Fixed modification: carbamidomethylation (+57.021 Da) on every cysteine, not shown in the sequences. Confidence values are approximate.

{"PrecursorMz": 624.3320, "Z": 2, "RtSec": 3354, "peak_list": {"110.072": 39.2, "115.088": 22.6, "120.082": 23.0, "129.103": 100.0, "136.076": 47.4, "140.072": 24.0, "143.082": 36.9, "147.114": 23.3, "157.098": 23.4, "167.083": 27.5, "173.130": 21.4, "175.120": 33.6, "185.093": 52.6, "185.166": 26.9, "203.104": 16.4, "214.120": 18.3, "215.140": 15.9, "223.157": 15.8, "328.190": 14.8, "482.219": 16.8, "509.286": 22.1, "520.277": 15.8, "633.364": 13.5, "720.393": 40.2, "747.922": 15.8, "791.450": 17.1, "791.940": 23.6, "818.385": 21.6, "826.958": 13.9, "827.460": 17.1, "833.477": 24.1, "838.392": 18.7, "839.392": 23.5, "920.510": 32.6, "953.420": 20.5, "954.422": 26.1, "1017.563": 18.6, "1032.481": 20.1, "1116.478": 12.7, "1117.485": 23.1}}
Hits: {"ETPSLSLANSTK": 0.99}
Monoisotopic mass: 1246.6405 Da; Precursor error: +7.2 ppm; Bonds covered: 7 of 11; Taxon: Candida albicans; Observed mass: 1246.649 Da
Fragment ions:
147.114 y1+
520.277 y5+
633.364 y6+
720.393 y7+
833.477 y8+
920.510 y9+
1017.563 y10+
509.286 y10++
129.103 y1-H2O+
203.104 a2+

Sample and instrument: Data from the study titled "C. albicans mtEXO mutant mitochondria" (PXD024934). Organism of origin: Candida albicans. Conditions of this sample: material: isolated mitochondria; extract: FASP trypsin digest. Digest: trypsin. The spectra come from LTQ Orbitrap Elite, and fragmentation was by HCD.